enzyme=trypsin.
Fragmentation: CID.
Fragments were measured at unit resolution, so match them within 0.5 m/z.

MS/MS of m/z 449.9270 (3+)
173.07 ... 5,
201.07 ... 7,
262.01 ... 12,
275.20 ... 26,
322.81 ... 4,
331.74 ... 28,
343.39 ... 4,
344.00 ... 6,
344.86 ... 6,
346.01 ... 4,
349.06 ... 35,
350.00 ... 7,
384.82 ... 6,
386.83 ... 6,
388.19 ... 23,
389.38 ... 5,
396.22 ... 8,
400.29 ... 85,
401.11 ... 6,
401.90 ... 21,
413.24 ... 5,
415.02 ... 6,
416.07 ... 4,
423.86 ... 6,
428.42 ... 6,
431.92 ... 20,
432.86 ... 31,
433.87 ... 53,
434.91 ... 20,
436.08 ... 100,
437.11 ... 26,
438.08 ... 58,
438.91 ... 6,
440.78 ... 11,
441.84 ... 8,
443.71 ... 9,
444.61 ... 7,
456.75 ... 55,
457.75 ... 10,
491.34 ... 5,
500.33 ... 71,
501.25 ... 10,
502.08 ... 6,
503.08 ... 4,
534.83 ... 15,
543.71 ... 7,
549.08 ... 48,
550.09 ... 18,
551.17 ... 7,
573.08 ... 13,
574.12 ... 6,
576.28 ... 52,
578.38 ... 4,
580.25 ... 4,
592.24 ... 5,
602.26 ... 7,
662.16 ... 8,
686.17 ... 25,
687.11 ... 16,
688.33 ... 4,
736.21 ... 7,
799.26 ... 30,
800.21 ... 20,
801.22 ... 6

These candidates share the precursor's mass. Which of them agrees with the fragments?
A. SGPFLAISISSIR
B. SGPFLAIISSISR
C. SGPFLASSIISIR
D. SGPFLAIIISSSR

D fits best. b and y ions that find a matching peak: 9 for A, 13 for B, 8 for C and 15 for D.

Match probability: 99%
Labelled peaks: {"262.01": "y2", "275.20": "y5++", "331.74": "y6++", "349.06": "y3", "388.19": "y7++", "400.29": "b8++", "436.08": "y4", "437.11": "y4 iso1", "443.71": "precursor-H2O+++", "456.75": "b9++", "500.33": "b10++", "534.83": "b11-H2O++", "543.71": "b11++", "549.08": "y5", "550.09": "y5 iso1", "573.08": "b6", "574.12": "b6 iso1", "602.26": "y11++", "662.16": "y6", "686.17": "b7", "799.26": "b8", "800.21": "b8 iso1"}